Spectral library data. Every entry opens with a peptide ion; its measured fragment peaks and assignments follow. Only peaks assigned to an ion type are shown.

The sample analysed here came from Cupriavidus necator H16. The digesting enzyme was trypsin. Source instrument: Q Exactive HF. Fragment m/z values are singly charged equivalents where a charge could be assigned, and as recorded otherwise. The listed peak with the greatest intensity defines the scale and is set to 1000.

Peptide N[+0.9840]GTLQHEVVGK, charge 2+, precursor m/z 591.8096
(101.071, 53) Q immonium
(101.108, 39) K immonium
(110.072, 154) H immonium
(129.102, 635) y1-H2O
(130.087, 323) y1-NH3
(145.061, 111) a2
(147.113, 363) y1
(173.056, 93) b2
(186.124, 242) y2-H2O
(187.108, 76) y2-NH3
(187.145, 96) TL-CO internal
(204.135, 1000) y2
(215.141, 28) TL internal
(246.110, 68) a3
(249.100, 50) HE-H2O internal
(256.093, 221) b3-H2O
(266.126, 42) QH internal
(267.110, 98) HE internal
(274.103, 334) b3
(303.203, 364) y3
(348.167, 47) HEV-H2O internal
(366.176, 146) HEV internal
(369.177, 69) b4-H2O
(395.170, 55) QHE internal
(402.270, 115) y4
(465.247, 89) HEVV internal
(494.237, 35) QHEV internal
(531.315, 78) y5
(652.307, 73) b6
(668.372, 210) y6
(763.336, 36) b7-H2O
(778.423, 36) y7-H2O
(779.410, 59) y7-NH3
(781.348, 218) b7
(796.432, 94) y7
(880.420, 190) b8
(909.507, 35) y8
(979.483, 81) b9
Estimated confidence: 98%

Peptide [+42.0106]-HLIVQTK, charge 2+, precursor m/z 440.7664
(101.072, 185) Q immonium
(110.072, 98) H immonium
(129.103, 482) y1-H2O
(130.086, 238) y1-NH3
(147.113, 375) y1
(152.082, 1000) a1
(180.077, 96) b1
(265.167, 117) a2
(275.149, 185) b2-H2O
(293.161, 272) b2
(358.212, 105) y3-H2O
(406.246, 128) b3
(701.456, 139) y6
Estimated confidence: 90%

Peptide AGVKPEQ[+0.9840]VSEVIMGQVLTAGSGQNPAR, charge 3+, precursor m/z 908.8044
(101.072, 176) a2
(102.056, 108) E immonium
(104.053, 266) M immonium
(141.103, 113) PA-CO internal
(169.098, 262) PA internal
(175.120, 241) y1
(186.087, 345) GQ internal
(189.070, 89) MG internal
(197.128, 82) LT-H2O internal
(213.160, 86) VI internal
(215.139, 75) LT internal
(228.134, 153) b3
(245.132, 104) IM internal
(285.156, 103) GQV internal
(317.129, 282) MGQ internal
(326.182, 98) y3-NH3
(343.210, 232) y3
(455.216, 102) PEQ[+0.9840]V internal
(457.250, 110) y4
(642.331, 195) y6
(711.370, 68) b7
(729.364, 180) y7
(786.386, 1000) y8
(810.436, 99) b8
(857.425, 529) y9
(958.466, 815) y10
(1026.507, 260) b10
(1071.554, 801) y11
(1125.572, 277) b11
(1170.599, 159) y12
(1238.663, 437) b12
(1355.687, 75) y14
(1486.760, 105) y15
Estimated confidence: 95%